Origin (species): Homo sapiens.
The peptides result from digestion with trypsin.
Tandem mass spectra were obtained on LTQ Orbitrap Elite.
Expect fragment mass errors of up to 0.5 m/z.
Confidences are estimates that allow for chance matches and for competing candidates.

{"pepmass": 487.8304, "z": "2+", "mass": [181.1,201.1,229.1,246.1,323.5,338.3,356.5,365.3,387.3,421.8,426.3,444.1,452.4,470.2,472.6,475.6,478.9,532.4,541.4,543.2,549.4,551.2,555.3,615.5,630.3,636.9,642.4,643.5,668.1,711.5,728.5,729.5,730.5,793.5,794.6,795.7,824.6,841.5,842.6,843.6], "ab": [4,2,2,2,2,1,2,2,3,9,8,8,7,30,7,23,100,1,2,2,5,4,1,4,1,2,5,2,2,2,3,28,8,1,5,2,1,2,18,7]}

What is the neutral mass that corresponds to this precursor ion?
Evaluating 2 × (m/z − 1.00728) gives 973.646 Da.

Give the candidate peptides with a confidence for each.
K[Label:2H(4)]LSTDLK[Label:2H(4)]R[Label:13C(6)] 99%

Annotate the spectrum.
y1 (181.1); b2 (246.1); y6^2+ (365.3); y7^2+ (421.8); y3 (426.3); parent-18^2+ (478.9); y4 (541.4); b5 (549.4); y5 (642.4); y5 13C (643.5); y6-18 (711.5); y6 (729.5); y6 13C (730.5); b7 (794.6); b7 13C (795.7); y7-18 (824.6); y7 (842.6); y7 13C (843.6)

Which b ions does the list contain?
b2, b5 and b7.

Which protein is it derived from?
Arf-GAP with GTPase, ANK repeat and PH domain-containing protein 3 (AGAP3, Q96P47), residues 217 to 224.

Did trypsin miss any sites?
No missed cleavages.

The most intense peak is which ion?
The m/z 478.9 peak is parent-18^2+, meaning the whole peptide after loss of water.